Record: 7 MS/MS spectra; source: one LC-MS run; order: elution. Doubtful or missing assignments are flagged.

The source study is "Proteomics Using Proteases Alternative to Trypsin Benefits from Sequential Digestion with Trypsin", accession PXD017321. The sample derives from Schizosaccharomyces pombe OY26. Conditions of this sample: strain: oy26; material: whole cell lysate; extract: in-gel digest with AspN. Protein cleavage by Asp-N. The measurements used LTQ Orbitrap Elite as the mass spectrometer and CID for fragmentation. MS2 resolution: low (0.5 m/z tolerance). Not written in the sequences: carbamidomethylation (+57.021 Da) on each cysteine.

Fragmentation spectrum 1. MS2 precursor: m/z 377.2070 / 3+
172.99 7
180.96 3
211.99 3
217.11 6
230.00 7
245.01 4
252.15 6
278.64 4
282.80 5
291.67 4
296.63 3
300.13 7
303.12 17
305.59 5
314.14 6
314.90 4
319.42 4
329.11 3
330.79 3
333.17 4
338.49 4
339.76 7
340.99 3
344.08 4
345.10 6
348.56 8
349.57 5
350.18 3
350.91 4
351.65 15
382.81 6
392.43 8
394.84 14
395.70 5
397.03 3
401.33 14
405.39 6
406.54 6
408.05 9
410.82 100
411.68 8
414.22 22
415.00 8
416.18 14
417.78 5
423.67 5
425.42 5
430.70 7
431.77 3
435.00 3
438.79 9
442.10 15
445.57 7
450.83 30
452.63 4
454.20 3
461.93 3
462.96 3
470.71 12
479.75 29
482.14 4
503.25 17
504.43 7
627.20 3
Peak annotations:
- y2, 303.12
- y3, 416.18
- y4, 503.25
- y7^2, 401.33
- y8^2, 450.83
- b2, 230.00
- b3, 329.11
- b8^2, 414.22
- y4 isotope, 504.43
Putative IDs:
1) DNVRAASIQR - 0.99
Modified residues: none
Error: -0.7 ppm
Cleavage: one end was not made by the enzyme
Residues whose order the peaks leave open: D1-N2, R4-A6, Q9-R10

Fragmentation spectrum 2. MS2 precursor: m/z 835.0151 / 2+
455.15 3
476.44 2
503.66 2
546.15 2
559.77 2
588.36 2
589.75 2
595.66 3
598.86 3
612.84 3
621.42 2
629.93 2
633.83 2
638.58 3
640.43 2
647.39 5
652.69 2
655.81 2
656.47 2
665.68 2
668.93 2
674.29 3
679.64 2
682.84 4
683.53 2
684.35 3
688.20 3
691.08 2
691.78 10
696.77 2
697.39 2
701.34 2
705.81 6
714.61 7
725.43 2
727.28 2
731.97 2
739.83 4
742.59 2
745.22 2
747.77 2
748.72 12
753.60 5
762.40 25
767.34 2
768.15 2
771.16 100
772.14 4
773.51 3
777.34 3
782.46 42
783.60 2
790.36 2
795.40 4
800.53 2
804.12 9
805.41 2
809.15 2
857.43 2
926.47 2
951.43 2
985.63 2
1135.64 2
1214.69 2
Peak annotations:
- y7, 701.34
- y11, 1214.69
- y13^2, 742.59
- b4, 455.15
- b14^2, 762.40
- y7-H2O, 683.53
- b7-NH3, 795.40
Putative IDs:
1) ANLRTQKRLAASVLK - 0.99
Modified residues: none
Error: -0.1 ppm
Cleavage: one end was not made by the enzyme
Residues whose order the peaks leave open: A1-N2, L3-R4, T5-R8, L9-L14

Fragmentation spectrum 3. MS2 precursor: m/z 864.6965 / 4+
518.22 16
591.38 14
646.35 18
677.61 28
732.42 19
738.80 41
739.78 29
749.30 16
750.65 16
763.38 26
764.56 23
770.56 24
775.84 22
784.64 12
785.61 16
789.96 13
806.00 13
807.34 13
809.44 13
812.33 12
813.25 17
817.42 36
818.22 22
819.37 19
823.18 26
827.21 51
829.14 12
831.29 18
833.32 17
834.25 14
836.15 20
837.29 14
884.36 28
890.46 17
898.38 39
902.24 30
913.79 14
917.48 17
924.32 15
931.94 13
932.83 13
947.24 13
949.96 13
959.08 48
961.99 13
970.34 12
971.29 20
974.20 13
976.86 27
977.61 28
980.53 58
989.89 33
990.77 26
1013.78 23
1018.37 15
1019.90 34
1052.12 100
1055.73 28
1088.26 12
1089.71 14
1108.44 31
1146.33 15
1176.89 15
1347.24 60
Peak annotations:
- y5, 518.22
- y8, 917.48
- y9, 1018.37
- y13^2, 738.80
- y16^2, 902.24
- y17^2, 959.08
- y18^2, 1052.12
- y19^2, 1108.44
- y23^2, 1347.24
- y26^3, 1019.90
- b7, 763.38
- b12^2, 677.61
- b13^2, 770.56
- b14^2, 827.21
- b25^3, 980.53
- b6-H2O, 646.35
Putative IDs:
1) DAIVKHVPKDHLWLN(deam)PDCGLKTRGWPETTA - 0.90
Modified residues: deamidation on N15
Error: +3.3 ppm
Residues whose order the peaks leave open: D1-V4, K5-V7, P8-H11, N15-D17, C18-K21, R23-W25, P26-A30

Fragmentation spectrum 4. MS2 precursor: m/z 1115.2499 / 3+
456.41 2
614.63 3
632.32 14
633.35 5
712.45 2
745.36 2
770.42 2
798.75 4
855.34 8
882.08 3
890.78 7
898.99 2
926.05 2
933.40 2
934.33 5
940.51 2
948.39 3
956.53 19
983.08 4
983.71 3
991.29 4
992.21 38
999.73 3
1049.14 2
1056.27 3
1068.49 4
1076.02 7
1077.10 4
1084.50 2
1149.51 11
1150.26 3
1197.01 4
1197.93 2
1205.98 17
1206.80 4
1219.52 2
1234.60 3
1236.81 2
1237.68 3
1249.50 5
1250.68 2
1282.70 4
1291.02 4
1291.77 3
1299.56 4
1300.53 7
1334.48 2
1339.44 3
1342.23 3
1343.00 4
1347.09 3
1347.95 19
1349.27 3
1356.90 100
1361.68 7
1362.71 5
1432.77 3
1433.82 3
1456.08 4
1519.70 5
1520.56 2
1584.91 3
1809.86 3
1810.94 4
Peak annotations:
- y7, 632.32
- y8, 745.36
- y10, 933.40
- y14, 1361.68
- y15, 1432.77
- b6, 770.42
- b8, 940.51
- b9, 1068.49
- b17^2, 956.53
- b18^2, 992.21
- b20^2, 1076.02
- b21^2, 1149.51
- b22^2, 1205.98
- b25^2, 1356.90
- b27^2, 1456.08
- b25-H2O^2, 1347.95
- y7 isotope, 633.35
- y14 isotope, 1362.71
- y15 isotope, 1433.82
Putative IDs:
1) DELRQKGLQKN(deam)GEVLAMAPAFISTLPTGAETG - 0.60

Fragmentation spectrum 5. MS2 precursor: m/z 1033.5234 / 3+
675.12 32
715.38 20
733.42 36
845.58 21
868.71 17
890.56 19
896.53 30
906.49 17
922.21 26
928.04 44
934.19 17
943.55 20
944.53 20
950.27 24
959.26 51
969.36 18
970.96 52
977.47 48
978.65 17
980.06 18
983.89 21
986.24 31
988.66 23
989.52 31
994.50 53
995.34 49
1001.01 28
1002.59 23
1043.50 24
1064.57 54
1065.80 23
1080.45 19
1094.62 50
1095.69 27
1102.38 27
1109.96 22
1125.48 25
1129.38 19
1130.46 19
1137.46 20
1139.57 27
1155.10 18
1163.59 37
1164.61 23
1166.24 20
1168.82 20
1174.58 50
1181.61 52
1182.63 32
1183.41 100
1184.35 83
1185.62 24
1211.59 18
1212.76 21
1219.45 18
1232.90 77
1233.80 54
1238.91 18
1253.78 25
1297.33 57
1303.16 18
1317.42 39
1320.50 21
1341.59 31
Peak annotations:
- y7, 868.71
- y9, 1094.62
- y10, 1181.61
- y16^2, 944.53
- y17^2, 980.06
- y19^2, 1102.38
- y22^2, 1297.33
- b6, 733.42
- b7, 896.53
- b8, 1043.50
- b10, 1211.59
- b11^2, 675.12
- b14^2, 845.58
- b21^2, 1253.78
- b23^3, 928.04
- b6-H2O, 715.38
- y9 isotope, 1095.69
- y10 isotope, 1182.63
Putative IDs:
1) DDFQKVYFPAHIVEQ(deam)VSPEKFKFEAV - 0.85
Modified residues: deamidation on Q15
Error: +1.5 ppm
Residues whose order the peaks leave open: D1-Q4, K5-V6, I12-E14, Q15-V16, P18-E19, K20-F21, K22-F23, E24-V26

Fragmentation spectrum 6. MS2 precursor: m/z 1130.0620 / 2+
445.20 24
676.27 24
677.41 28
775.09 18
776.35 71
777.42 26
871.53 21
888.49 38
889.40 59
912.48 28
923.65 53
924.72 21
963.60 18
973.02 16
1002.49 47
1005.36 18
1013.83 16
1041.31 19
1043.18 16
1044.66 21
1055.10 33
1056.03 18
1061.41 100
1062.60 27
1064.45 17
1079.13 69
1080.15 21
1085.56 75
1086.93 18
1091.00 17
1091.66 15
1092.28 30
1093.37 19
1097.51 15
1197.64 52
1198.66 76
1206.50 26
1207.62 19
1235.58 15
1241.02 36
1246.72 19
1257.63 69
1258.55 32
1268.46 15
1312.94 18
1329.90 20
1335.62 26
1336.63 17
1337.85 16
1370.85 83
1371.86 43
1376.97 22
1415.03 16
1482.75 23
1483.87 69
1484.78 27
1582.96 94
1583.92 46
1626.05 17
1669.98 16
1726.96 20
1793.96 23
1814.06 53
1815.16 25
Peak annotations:
- y8, 776.35
- y9, 889.40
- y10, 1002.49
- y12, 1198.66
- y16, 1626.05
- b11, 1061.41
- b13, 1257.63
- b14, 1370.85
- b15, 1483.87
- b16, 1582.96
- b17, 1669.98
- b18, 1726.96
- b19, 1814.06
- y9-H2O, 871.53
- y7 or a8, 677.41
- y8 isotope, 777.42
- b11 isotope, 1062.60
- b13 isotope, 1258.55
- b14 isotope, 1371.86
- b15 isotope, 1484.78
- b16 isotope, 1583.92
- b19 isotope, 1815.16
Putative IDs:
1) DGIGGAYAENLPVILVSGSPN(deam)TN - 0.80

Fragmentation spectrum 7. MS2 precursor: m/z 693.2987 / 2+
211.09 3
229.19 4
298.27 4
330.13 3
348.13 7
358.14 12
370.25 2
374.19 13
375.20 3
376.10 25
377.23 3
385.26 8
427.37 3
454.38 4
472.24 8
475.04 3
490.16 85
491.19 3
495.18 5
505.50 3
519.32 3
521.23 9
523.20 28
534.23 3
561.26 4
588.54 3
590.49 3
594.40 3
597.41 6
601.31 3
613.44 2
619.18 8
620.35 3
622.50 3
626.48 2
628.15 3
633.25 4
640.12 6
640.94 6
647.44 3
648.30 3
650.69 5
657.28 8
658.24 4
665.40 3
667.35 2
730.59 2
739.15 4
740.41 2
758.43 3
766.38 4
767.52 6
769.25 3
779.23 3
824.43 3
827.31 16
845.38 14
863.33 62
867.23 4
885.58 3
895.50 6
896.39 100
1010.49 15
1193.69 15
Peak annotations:
- y5, 490.16
- y6, 619.18
- y7, 766.38
- y8, 863.33
- y9, 1010.49
- b2, 229.19
- b3, 376.10
- b4, 523.20
- b7, 896.39
- b10, 1193.69
- y5-H2O, 472.24
- y6-H2O, 601.31
- y8-H2O, 845.38
- b2-H2O, 211.09
- b3-H2O, 358.14
- a3, 348.13
- a4, 495.18
- b3 isotope, 377.23
- y5 isotope, 491.19
Putative IDs:
1) (+26)-DSFFPFEPAESS - 0.85
Modified residues: an acetaldehyde adduct on the N-terminus
Error: +0.4 ppm
Residues whose order the peaks leave open: D1-S2, P8-E10